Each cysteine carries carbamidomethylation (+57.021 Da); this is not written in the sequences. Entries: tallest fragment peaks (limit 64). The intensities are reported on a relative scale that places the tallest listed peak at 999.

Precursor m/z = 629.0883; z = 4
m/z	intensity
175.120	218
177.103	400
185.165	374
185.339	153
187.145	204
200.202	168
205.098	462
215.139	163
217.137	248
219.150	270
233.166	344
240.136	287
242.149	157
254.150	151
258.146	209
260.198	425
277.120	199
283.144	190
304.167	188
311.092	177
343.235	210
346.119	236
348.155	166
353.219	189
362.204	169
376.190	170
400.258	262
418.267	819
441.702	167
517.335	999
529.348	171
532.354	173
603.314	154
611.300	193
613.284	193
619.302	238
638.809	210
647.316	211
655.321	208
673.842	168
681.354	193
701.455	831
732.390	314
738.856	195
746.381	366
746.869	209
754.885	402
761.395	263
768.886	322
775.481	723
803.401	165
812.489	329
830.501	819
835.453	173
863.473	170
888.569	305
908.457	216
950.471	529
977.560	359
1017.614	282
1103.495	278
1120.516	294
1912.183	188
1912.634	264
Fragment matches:
a2	177.103
int TL-CO	187.145
b2	205.098
int TL	215.139
int VGT-H2O	240.136
int VGT	258.146
y2	260.198
int FE	277.120
b3	304.167
y3-H2O	343.235
int CAN	346.119
int FEA	348.155
y4-H2O	400.258
y4	418.267
y5	517.335
b10-NH3 2+	611.300
b11 2+	655.321
y7	701.455
b13 2+	768.886
y8-H2O	812.489
y8	830.501
b7	835.453
b8	950.471
y9	977.560
Possible identities:
1. FGVLFRDDKCANLFEALVGTLK (prob. 99%)
PTMs: only the fixed ones
Elemental formula: C115H181N29O32S
Matched intensity: 49%
Bond coverage: 11 of 21
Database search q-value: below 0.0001
Order taken from the database: F1-G2, L4-D7, K9-A11, N12-L13, A16-L17, G19-T20, L21-K22

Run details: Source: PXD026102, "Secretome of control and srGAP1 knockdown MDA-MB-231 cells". Sample organism: Homo sapiens. Experimental condition: strain: MDA-MB-231; material: conditioned medium (secretome); health: breast cancer; time: 48 h conditioning. Proteolytic enzyme: trypsin. Analysis was carried out on Q Exactive HF.